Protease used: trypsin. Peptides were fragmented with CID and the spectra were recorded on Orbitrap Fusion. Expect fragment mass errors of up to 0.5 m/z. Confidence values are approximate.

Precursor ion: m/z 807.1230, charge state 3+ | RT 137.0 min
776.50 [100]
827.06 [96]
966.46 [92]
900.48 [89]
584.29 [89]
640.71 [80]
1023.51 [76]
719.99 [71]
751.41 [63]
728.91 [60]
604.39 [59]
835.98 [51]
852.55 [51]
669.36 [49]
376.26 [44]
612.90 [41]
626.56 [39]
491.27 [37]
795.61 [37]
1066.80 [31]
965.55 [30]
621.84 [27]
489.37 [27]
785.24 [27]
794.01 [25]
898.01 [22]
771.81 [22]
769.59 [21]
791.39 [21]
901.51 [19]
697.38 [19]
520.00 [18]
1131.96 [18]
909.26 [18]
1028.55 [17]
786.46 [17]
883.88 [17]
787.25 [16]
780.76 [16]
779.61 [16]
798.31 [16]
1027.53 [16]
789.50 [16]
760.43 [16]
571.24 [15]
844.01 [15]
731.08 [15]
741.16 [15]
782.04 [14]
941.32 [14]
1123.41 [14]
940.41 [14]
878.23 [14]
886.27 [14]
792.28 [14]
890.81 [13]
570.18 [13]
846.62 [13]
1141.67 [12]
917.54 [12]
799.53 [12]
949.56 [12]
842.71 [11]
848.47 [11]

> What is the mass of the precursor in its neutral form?
2418.347 Da, calculated as (m/z − 1.00728) × 3.

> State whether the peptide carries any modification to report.
Yes, namely a TMT 6/10/11-plex tag on the N-terminus and a TMT 6/10/11-plex tag on K17.

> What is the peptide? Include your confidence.
[TMT6plex]-TFHIFYQLLSGAGEHLK[TMT6plex] [confident]

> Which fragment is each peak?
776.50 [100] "unassigned"
827.06 [96] "unassigned"
966.46 [92] "b15++"
900.48 [89] "unassigned"
584.29 [89] "unassigned"
640.71 [80] "b8++"
1023.51 [76] "unassigned"
719.99 [71] "unassigned"
751.41 [63] "unassigned"
728.91 [60] "unassigned"
604.39 [59] "unassigned"
835.98 [51] "unassigned"
852.55 [51] "unassigned"
669.36 [49] "unassigned"
376.26 [44] "y1"
612.90 [41] "unassigned"
626.56 [39] "y3"
491.27 [37] "unassigned"
795.61 [37] "unassigned"
1066.80 [31] "unassigned"
965.55 [30] "unassigned"
621.84 [27] "unassigned"
489.37 [27] "y2"
785.24 [27] "unassigned"
794.01 [25] "unassigned"
898.01 [22] "unassigned"
771.81 [22] "unassigned"
769.59 [21] "unassigned"
791.39 [21] "unassigned"
901.51 [19] "unassigned"
697.38 [19] "y16+++ or b9++"
520.00 [18] "b6++"
1131.96 [18] "unassigned"
909.26 [18] "unassigned"
1028.55 [17] "unassigned"
786.46 [17] "unassigned"
883.88 [17] "unassigned"
787.25 [16] "unassigned"
780.76 [16] "unassigned"
779.61 [16] "unassigned"
798.31 [16] "unassigned"
1027.53 [16] "y8"
789.50 [16] "unassigned"
760.43 [16] "unassigned"
571.24 [15] "y9++"
844.01 [15] "unassigned"
731.08 [15] "unassigned"
741.16 [15] "unassigned"
782.04 [14] "unassigned"
941.32 [14] "unassigned"
1123.41 [14] "unassigned"
940.41 [14] "y7"
878.23 [14] "unassigned"
886.27 [14] "unassigned"
792.28 [14] "unassigned"
890.81 [13] "unassigned"
570.18 [13] "unassigned"
846.62 [13] "y13++"
1141.67 [12] "unassigned"
917.54 [12] "unassigned"
799.53 [12] "unassigned"
949.56 [12] "unassigned"
842.71 [11] "unassigned"
848.47 [11] "unassigned"

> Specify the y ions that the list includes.
y1, y2, y3, y7, y8, y9 and y13.

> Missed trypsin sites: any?
No site was missed.

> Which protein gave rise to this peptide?
Myosin-10 (MYH10, P35580), residues 280 to 296.

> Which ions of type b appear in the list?
b6, b8 and b15.